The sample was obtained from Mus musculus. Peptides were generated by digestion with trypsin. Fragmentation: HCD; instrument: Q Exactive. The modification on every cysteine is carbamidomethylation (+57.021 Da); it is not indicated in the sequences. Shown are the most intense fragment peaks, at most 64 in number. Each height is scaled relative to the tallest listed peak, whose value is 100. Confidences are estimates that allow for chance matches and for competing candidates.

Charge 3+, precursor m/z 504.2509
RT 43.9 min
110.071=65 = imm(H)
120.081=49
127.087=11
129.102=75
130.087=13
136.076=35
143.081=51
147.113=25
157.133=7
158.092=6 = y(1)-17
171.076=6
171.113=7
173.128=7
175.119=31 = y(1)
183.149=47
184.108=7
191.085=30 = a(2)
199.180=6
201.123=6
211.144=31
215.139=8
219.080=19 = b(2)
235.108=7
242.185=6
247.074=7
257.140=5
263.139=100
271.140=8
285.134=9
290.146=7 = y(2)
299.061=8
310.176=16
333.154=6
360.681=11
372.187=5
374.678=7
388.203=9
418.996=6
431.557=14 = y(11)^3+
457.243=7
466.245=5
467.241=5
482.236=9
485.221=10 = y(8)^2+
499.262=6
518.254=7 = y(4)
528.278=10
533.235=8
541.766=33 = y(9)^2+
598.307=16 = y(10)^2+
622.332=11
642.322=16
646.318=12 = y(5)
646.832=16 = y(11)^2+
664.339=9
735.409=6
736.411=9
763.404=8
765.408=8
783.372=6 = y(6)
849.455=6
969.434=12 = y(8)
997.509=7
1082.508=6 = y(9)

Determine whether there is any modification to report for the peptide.
No, nothing to report.

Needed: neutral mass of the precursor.
With 1.00728 as the proton mass, (m/z − 1.00728) × 3 = 1509.731 Da.

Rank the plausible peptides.
SMPLIGEHQVEDR 99%